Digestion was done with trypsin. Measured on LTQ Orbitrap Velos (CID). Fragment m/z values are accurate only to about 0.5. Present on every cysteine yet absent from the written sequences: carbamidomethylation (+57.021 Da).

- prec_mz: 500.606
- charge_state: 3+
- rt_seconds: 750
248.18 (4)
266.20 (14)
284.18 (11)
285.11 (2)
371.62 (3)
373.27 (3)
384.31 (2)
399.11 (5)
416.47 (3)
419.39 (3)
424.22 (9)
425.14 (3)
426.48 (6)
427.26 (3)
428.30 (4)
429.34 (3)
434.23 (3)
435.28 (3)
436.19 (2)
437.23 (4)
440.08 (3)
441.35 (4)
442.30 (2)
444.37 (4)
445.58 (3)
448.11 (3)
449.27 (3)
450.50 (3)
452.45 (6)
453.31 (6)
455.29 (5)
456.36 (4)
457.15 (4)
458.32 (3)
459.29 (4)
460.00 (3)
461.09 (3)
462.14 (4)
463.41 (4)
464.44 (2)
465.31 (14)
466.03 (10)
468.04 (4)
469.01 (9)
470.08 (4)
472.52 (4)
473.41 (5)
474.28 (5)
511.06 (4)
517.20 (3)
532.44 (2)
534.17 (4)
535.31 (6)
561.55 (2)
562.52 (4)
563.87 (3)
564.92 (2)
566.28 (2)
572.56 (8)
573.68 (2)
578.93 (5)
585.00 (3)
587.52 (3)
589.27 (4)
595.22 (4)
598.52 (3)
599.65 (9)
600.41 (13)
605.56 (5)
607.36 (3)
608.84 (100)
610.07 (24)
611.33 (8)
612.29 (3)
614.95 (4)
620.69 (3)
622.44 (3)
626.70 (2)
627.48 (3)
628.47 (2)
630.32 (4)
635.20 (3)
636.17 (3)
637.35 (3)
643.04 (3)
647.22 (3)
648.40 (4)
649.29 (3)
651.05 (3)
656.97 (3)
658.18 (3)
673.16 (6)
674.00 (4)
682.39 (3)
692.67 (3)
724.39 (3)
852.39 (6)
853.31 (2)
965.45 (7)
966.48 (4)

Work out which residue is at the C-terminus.
Lysine, written K.

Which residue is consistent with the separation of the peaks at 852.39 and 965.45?
The gap comes to 113.06. The residue that fits is leucine or isoleucine (L/I), residue mass 113.08.

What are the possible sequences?
R(+10)GSIGENQIK(+8)DEK(+8) (0.99)

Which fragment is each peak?
mz,ion
608.84,b11(2+)
266.20,y2-H2O
284.18,y2
599.65,b11-H2O(2+)
424.22,b4
965.45,b9
852.39,b8
535.31,y4
399.11,y3
648.40,y5
966.48,b9 M+1
425.14,b4 M+1
724.39,b7
853.31,b8 M+1

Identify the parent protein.
Isoform 4 of Caldesmon (CALD1, Q05682-4), residues 200 to 212.

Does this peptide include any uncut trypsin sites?
Missed sites: 0.

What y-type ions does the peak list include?
y2, y3, y4 and y5.